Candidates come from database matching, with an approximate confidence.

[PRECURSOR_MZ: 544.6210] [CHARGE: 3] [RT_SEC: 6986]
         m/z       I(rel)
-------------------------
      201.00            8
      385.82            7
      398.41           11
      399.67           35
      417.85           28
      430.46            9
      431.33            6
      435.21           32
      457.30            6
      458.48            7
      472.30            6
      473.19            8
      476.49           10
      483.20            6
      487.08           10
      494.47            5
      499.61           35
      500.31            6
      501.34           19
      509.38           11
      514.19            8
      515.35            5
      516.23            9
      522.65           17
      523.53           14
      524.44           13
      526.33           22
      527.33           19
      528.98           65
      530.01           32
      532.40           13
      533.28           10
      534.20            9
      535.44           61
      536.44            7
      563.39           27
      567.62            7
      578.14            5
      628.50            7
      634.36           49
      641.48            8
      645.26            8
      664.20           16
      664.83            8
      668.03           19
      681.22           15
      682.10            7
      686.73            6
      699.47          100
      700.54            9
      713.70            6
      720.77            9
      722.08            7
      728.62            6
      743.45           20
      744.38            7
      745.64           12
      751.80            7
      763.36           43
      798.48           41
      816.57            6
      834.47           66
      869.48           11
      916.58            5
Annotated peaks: 563.39: y5; 634.36: y6; 763.36: y7; 834.47: y8; 417.85: y8^2; 514.19: b4; 628.50: b5; 699.47: b6; 798.48: b7; 399.67: b7^2; 869.48: b8; 435.21: b8^2; 499.61: b9^2; 535.44: b10^2; 743.45: b14^2; 526.33: b10-H2O^2; 700.54: b6 isotope
Peptide call: [+57.0215]-TELINAVAEASELSK
Probability: 55%
Other contenders: none
Measured neutral mass: 1630.841 Da

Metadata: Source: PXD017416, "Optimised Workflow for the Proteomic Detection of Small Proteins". This sample is of Bacillus subtilis subsp. subtilis str. 168 origin. The sample: strain: 168 trp+; material: cells; extract: Lys-C digest; method: LTQ Orbitrap Elite, CID. Ion dissociation was performed by CID. Fragment m/z values are accurate only to about 0.5.